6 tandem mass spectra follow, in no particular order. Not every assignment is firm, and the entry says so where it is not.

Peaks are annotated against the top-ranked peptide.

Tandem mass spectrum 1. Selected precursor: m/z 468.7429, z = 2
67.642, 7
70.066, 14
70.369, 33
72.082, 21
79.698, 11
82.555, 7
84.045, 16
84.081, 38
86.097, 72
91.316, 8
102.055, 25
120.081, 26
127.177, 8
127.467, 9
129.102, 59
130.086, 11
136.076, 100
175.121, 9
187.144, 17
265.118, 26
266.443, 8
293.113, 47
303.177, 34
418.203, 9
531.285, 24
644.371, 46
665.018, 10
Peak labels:
m/z 136.076: imm Y
m/z 86.097: imm L/I
m/z 293.113: b2
m/z 644.371: y5
m/z 303.177: y2
m/z 265.118: a2
m/z 102.055: imm E
m/z 531.285: y4
m/z 84.045: imm E-18
m/z 175.121: y1
m/z 418.203: y3
Proposed peptides:
1. YEIIDQR (prob. 99%)
Chemical formula: C41H65N11O14
Error: +0.0 ppm
From protein: GLPGLI family protein (Fjoh_0605, A5FMD5)

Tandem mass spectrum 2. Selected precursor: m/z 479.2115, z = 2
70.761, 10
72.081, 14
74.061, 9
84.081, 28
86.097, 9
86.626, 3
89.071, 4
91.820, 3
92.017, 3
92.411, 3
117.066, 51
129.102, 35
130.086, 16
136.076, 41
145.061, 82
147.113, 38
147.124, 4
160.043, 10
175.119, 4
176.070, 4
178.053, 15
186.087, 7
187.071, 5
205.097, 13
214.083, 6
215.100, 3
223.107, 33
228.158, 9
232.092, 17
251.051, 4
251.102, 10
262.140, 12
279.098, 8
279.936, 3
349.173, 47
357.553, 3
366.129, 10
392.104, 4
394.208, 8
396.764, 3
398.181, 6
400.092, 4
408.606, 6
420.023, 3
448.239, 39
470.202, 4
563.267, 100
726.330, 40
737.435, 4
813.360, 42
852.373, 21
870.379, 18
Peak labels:
m/z 563.267: y5
m/z 145.061: b2
m/z 117.066: a2
m/z 349.173: y3
m/z 813.360: y7
m/z 136.076: imm Y
m/z 726.330: y6
m/z 448.239: y4
m/z 147.113: y1
m/z 129.102: y1-18
m/z 223.107: int(SY-28)
m/z 84.081: imm K-17
m/z 852.373: y8-18
m/z 870.379: y8
m/z 232.092: b3
m/z 130.086: y1-17
m/z 72.081: imm V
m/z 262.140: y2
m/z 251.102: int(SY)
m/z 366.129: int(SYD)
m/z 279.098: int(YD)
m/z 214.083: b3-18
m/z 398.181: y7-18^2+
m/z 470.202: precursor-18^2+
Proposed peptides:
1. SGSYDVSDK (prob. 99%)
Chemical formula: C39H60N10O18
Error: -0.3 ppm
From protein: Chemotaxis protein MotB (SAMN05444388_11065, A0A1M5SNU0)

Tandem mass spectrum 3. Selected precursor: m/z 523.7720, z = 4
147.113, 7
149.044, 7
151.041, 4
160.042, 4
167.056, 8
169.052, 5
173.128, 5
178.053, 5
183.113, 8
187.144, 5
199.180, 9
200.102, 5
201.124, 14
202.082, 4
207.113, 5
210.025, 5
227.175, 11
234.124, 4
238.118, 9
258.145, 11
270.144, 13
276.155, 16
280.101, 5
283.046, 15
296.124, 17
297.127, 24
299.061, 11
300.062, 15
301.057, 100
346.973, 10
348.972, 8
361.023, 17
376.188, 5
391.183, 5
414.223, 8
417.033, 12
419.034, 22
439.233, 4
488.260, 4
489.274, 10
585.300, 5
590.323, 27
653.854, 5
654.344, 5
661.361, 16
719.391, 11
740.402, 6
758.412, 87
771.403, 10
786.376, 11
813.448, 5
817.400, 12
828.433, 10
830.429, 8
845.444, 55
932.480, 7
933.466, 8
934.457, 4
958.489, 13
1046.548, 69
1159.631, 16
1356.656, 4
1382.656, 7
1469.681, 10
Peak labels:
m/z 1046.548: y9
m/z 1159.631: y10
m/z 276.155: y2
m/z 958.489: y8-17
m/z 786.376: b8
m/z 258.145: y2-18
m/z 719.391: y6
m/z 830.429: y7-17
m/z 147.113: y1
m/z 653.854: y11^2+
m/z 585.300: b6
m/z 391.183: y3
m/z 488.260: y8^2+
m/z 1356.656: b13-17
m/z 439.233: b5-17
Proposed peptides:
1. GKGVNESNFLAQQSLKDEK (prob. 99%)
Chemical formula: C89H146N26O32
Error: -0.4 ppm
From protein: Thiol-disulfide isomerase or thioredoxin (SAMN05444388_101701, A0A1M5H5D7)

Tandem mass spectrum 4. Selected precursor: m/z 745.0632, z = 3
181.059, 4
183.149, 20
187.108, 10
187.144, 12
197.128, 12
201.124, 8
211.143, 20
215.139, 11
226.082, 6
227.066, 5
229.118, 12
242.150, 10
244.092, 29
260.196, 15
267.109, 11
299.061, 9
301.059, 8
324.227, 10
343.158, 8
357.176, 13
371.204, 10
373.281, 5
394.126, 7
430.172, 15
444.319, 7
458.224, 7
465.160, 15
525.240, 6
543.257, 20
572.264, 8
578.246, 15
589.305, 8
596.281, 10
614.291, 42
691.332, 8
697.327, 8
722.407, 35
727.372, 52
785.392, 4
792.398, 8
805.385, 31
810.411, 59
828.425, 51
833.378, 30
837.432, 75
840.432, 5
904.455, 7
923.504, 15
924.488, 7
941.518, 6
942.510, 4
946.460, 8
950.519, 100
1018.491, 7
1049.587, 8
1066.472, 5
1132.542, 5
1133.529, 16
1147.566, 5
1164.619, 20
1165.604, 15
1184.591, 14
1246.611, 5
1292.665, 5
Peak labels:
m/z 950.519: y8
m/z 837.432: y7
m/z 810.411: b7-18
m/z 727.372: b6
m/z 828.425: b7
m/z 614.291: b5
m/z 722.407: y6
m/z 244.092: int(QD)
m/z 543.257: b4
m/z 1164.619: y10
m/z 260.196: y2
m/z 430.172: b3
m/z 465.160: int(DYDA)
m/z 923.504: b8-18
m/z 1184.591: b10
m/z 357.176: int(LQD)
m/z 187.144: y3^2+
m/z 197.128: int(LT-18)
m/z 229.118: int(ID)
m/z 215.139: int(LT)
m/z 267.109: b2
m/z 242.150: int(LQ)
m/z 596.281: b5-18
m/z 1049.587: y9
m/z 201.124: int(ID-28)
m/z 343.158: int(QDV)
m/z 444.319: y4
m/z 458.224: int(TLQD)
m/z 394.126: int(DYD)
m/z 525.240: b4-18
m/z 941.518: b8
m/z 373.281: y3
m/z 1292.665: y11
Proposed peptides:
1. EHYIALTLQDVIDYDAILK (prob. 99%)
Chemical formula: C103H161N23O32
Error: -0.0 ppm

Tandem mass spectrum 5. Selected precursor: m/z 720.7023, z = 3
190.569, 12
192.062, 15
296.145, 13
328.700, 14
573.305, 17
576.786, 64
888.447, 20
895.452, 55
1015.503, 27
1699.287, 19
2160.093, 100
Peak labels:
m/z 2160.093: precursor
m/z 576.786: b11^2+
m/z 895.452: y9
m/z 1015.503: b10
m/z 573.305: y11^2+
Proposed peptides:
1. AGEKNSEVSLHIYDVAAGTAK (prob. 60%)

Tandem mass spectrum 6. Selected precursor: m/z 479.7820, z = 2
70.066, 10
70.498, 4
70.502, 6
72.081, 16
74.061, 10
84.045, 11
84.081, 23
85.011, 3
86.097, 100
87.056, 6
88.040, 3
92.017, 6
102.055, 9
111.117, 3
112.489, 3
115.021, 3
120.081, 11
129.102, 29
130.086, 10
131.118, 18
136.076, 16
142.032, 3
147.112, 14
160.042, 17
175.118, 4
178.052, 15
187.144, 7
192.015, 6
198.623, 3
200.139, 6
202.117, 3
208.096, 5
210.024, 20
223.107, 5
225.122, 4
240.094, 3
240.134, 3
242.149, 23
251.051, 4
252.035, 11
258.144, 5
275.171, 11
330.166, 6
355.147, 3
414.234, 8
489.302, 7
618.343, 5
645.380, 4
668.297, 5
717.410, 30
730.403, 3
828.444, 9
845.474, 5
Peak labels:
m/z 86.097: imm L/I
m/z 717.410: y6
m/z 129.102: y1-18
m/z 84.081: imm K-17
m/z 242.149: b2
m/z 72.081: imm V
m/z 147.112: y1
m/z 84.045: imm E-18
m/z 275.171: y2
m/z 130.086: y1-17
m/z 74.061: imm T
m/z 102.055: imm E
m/z 828.444: y7-17
m/z 414.234: y7-18^2+
m/z 489.302: y4
m/z 330.166: int(VET)
m/z 845.474: y7
m/z 618.343: y5
m/z 258.144: y2-17
m/z 225.122: b2-17
Proposed peptides:
1. IQVETIQK (prob. 99%)
Chemical formula: C42H75N11O14
Error: -0.1 ppm

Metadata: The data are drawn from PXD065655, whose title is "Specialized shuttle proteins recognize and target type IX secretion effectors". The sample was prepared from Flavobacterium johnsoniae. The enzyme used for digestion was trypsin. The data come from Q Exactive Plus. These are deconvoluted peaks, so an ion of higher charge, the precursor included, can appear at its 1+ m/z.